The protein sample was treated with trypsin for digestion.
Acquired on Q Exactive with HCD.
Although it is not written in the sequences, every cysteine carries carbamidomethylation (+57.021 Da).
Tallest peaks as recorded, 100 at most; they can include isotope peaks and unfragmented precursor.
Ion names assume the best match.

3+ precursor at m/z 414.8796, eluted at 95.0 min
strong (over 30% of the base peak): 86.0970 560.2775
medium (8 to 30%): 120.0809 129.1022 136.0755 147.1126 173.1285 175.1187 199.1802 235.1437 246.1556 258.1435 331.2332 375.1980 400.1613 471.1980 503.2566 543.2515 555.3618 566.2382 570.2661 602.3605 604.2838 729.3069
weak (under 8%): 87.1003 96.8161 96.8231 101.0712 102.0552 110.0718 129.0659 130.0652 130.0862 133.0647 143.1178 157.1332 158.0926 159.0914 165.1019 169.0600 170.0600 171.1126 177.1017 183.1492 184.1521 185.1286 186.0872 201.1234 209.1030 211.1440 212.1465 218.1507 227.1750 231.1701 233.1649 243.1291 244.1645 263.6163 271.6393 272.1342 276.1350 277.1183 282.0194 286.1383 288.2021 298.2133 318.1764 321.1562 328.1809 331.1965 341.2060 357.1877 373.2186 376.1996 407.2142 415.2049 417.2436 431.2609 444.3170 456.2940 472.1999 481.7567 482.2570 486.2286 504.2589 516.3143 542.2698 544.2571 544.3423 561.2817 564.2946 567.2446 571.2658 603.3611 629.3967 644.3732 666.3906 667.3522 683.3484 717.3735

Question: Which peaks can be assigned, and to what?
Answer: y1 +R at 175.1187 | y2 +A at 246.1556 | y3 +E at 375.1980 | y4 +Q at 503.2566 | y5 +G at 560.2775 | y10++ at 564.2946 | b3 +DFH at 400.1613 | b4 +A at 471.1980 | b5 +V at 570.2661 | b6 +I at 683.3484 | y1-NH3 at 158.0926 | y3-H2O at 357.1877 | y4-NH3 at 486.2286 | y4-H2O++ at 243.1291 | y5-H2O at 542.2698 | y5-NH3 at 543.2515 | y5-H2O++ at 271.6393 | y6-H2O++ at 328.1809 | y9-H2O++ at 481.7567 | internal AV-CO at 143.1178 | internal AV at 171.1126 | internal GQ at 186.0872 | internal HA at 209.1030 | immonium L/I at 86.0970 | immonium Q at 101.0712 | immonium E at 102.0552 | immonium H at 110.0718 | immonium F at 120.0809 | immonium L/I M+1 at 87.1003 | y3 M+1 at 376.1996 | b4 M+1 at 472.1999 | y9-H2O++ M+1 at 482.2570 | y4 M+1 at 504.2589 | y5-NH3 M+1 at 544.2571 | y5 M+1 at 561.2817 | b5 M+1 at 571.2658

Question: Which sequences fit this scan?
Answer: DFHAVIGQEAR - 0.99

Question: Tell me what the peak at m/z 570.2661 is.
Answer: m/z 570.2661 corresponds to b5, i.e. the first 5 residues (DFHAV), charge 1+.